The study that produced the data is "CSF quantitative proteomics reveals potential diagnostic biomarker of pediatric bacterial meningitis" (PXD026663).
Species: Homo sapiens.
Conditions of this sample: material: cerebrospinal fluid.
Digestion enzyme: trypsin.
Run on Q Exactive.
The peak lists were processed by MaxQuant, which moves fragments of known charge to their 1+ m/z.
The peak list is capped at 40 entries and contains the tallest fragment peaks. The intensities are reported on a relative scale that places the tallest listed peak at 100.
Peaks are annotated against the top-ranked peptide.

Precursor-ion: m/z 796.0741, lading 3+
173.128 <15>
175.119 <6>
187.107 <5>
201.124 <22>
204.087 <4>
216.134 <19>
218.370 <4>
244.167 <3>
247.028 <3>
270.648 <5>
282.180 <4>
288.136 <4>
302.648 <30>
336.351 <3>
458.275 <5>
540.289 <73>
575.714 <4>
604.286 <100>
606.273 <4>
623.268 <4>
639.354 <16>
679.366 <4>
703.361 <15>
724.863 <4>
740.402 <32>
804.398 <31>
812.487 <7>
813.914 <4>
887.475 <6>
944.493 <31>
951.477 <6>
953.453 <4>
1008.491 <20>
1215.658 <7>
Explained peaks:
173.128  a2+
175.119  y1+
187.107  internal SV
201.124  b2+
216.134  internal SK
270.648  y5-CH4SO++
282.180  b3-H2O+
302.648  y5++
540.289  y5-CH4SO+
604.286  y5+
606.273  y11-NH3++
639.354  y6-CH4SO+
703.361  y6+
740.402  y7-CH4SO+
804.398  y7+
812.487  b8+
887.475  y8-CH4SO+
944.493  y9-CH4SO+
951.477  y8+
1008.491  y9+
1215.658  b13+
Peptide: LSVSKPTVTTGSGYGFTVPQGM[Oxidation]R
P(correct): 0.90
Formula: C104H168N28O34S | Theoretical neutral mass: 2385.1998 Da | Error: +0.3 ppm | Explained intensity: 90% | Cleavages seen: 9 of 22 | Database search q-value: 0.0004 | From protein: V-set and immunoglobulin domain-containing protein 4 (VSIG4, Q9Y279) | Taxon: Homo sapiens | Neutral mass: 2385.200 Da | Order taken from the database: L1-S2, V3-V8, T9-G13, P19-M22